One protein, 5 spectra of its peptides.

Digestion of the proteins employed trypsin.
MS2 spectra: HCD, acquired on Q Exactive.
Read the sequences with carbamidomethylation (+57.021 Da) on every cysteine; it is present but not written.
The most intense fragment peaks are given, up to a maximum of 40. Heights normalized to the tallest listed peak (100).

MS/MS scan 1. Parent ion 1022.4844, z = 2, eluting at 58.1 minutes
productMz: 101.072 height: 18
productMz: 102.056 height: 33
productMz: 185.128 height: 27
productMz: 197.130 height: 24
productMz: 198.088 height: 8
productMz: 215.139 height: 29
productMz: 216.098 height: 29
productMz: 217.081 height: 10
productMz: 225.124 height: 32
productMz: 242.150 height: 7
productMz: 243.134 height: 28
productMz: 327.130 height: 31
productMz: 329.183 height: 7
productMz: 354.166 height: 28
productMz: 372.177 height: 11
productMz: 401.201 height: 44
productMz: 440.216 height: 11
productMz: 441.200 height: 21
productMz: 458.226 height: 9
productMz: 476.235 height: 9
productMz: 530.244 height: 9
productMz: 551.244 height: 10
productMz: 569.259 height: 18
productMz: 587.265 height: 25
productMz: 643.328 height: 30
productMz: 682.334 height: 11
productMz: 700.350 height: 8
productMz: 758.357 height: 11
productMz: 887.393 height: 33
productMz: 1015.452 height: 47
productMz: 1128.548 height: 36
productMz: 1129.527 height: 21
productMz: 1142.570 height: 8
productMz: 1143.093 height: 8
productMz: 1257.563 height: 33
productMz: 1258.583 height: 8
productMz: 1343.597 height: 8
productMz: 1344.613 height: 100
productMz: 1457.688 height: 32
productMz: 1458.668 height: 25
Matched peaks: [(101.072, "Imm-Q"), (102.056, "a1"), (185.128, "y1"), (198.088, "int. SQ-H2O"), (215.139, "a2"), (216.098, "int. SQ"), (217.081, "int. ES"), (225.124, "b2-H2O"), (242.150, "int. QI"), (243.134, "b2"), (329.183, "int. SQI"), (354.166, "b3-H2O"), (372.177, "b3"), (401.201, "y3"), (441.200, "b4-H2O"), (458.226, "int. LESQ"), (530.244, "y4"), (569.259, "b5-H2O"), (587.265, "b5"), (643.328, "y5"), (682.334, "b6-H2O"), (700.350, "b6"), (758.357, "y6"), (887.393, "y7"), (1015.452, "y8"), (1128.548, "y9"), (1257.563, "y10"), (1344.613, "y11"), (1457.688, "y12")]
Interpretation: ELESQISELQEDLESER(+10.01)
Probability correct: 99%

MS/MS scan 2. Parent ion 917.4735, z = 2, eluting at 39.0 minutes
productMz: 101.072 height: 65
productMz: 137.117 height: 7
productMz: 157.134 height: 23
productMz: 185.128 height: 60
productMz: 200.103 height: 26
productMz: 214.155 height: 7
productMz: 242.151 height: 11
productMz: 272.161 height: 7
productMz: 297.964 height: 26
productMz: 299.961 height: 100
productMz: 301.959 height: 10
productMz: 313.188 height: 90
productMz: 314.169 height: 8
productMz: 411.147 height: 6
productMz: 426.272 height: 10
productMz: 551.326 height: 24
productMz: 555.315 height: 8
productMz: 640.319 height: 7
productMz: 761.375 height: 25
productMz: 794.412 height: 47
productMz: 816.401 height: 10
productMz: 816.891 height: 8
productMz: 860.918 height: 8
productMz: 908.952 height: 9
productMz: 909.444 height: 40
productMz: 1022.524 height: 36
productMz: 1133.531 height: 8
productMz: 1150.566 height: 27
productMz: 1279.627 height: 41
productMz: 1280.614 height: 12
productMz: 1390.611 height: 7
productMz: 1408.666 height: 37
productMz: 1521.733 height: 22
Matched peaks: [(101.072, "Imm-Q"), (157.134, "a2"), (185.128, "b2"), (200.103, "int. AQ"), (214.155, "int. QL-CO"), (242.151, "int. QL"), (313.188, "b3"), (314.169, "y2"), (426.272, "b4"), (551.326, "y4"), (555.315, "b5"), (640.319, "y10^2"), (761.375, "y12^2"), (794.412, "y6"), (816.401, "b14-H2O^2"), (816.891, "b14-NH3^2"), (860.918, "y14^2"), (908.952, "parent-NH3^2"), (909.444, "y7"), (1022.524, "y8"), (1150.566, "y9"), (1279.627, "y10"), (1408.666, "y11"), (1521.733, "y12")]
Interpretation: IAQLEEQLDNETK(+8.01)ER(+10.01)
Probability correct: 99%

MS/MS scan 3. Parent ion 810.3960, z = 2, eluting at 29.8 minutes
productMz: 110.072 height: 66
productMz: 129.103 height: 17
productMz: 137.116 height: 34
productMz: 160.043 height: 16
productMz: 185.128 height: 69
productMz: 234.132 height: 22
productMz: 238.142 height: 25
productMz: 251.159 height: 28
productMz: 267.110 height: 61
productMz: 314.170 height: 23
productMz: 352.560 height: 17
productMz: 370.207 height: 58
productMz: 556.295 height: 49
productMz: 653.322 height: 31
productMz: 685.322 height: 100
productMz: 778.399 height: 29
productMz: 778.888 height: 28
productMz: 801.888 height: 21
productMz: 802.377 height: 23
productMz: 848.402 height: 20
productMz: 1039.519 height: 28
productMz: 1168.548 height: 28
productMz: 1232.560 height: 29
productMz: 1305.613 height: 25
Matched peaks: [(110.072, "Imm-H"), (185.128, "y1"), (234.132, "b2-NH3"), (251.159, "b2"), (267.110, "int. HE"), (314.170, "y2"), (370.207, "b3-H2O"), (556.295, "y4"), (653.322, "y5-H2O"), (685.322, "y11^2"), (778.399, "parent-CH4SO^2"), (801.888, "parent-NH3^2"), (848.402, "b7"), (1232.560, "y10")]
Interpretation: NK(+8.01)HEAM(+15.99)ITDLEER(+10.01)
Probability correct: 99%

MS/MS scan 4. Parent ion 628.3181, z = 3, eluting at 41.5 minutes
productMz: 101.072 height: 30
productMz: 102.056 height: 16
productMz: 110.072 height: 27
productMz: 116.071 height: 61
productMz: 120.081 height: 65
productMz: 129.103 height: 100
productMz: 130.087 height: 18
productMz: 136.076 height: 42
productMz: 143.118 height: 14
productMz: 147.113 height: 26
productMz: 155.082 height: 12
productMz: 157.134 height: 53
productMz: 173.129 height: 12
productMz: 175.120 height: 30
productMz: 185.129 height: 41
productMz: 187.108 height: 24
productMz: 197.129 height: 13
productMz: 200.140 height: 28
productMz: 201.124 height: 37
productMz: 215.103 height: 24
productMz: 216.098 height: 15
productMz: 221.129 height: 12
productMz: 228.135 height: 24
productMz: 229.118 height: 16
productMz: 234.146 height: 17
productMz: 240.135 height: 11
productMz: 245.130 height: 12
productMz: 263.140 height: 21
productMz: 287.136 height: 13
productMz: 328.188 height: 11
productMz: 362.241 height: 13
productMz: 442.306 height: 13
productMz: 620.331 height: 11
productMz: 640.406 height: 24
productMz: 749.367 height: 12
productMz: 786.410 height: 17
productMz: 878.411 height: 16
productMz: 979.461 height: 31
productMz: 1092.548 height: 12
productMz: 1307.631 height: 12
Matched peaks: [(102.056, "Imm-E"), (120.081, "Imm-F"), (129.103, "y1-H2O"), (130.087, "y1-NH3"), (147.113, "y1"), (157.134, "a2"), (185.129, "b2"), (234.146, "y2"), (328.188, "b3"), (362.241, "y3"), (620.331, "y5"), (749.367, "y6"), (878.411, "y7"), (979.461, "y8"), (1092.548, "y9"), (1307.631, "y11")]
Interpretation: IAE(+14.02)FTTNLTEEEEKSK
Probability correct: 90%

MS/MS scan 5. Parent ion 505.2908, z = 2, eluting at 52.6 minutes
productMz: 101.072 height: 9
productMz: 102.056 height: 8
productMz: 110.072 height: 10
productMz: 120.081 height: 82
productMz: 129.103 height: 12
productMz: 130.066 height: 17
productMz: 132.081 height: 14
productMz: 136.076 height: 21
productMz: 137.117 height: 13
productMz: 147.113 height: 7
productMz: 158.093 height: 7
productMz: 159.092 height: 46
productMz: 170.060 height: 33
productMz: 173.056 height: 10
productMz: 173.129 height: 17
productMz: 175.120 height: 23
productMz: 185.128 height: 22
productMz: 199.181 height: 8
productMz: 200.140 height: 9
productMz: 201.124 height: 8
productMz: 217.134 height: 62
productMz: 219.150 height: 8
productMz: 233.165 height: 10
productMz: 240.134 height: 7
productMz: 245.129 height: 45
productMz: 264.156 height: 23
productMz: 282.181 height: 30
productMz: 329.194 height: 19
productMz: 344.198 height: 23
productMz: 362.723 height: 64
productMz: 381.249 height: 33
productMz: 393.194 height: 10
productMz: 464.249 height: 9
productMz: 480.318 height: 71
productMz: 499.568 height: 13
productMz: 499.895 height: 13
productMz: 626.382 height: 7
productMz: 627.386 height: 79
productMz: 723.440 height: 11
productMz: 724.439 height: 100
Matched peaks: [(120.081, "Imm-F"), (173.056, "b2"), (185.128, "y1"), (217.134, "int. PF-CO"), (245.129, "int. PF"), (282.181, "y2"), (344.198, "int. PFV"), (362.723, "y6^2"), (381.249, "y3"), (480.318, "y4"), (627.386, "y5"), (724.439, "y6")]
Interpretation: GDLPFVVPR(+10.01)
Probability correct: 99%

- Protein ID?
  Myosin-9 (MYH9, P35579, Homo sapiens).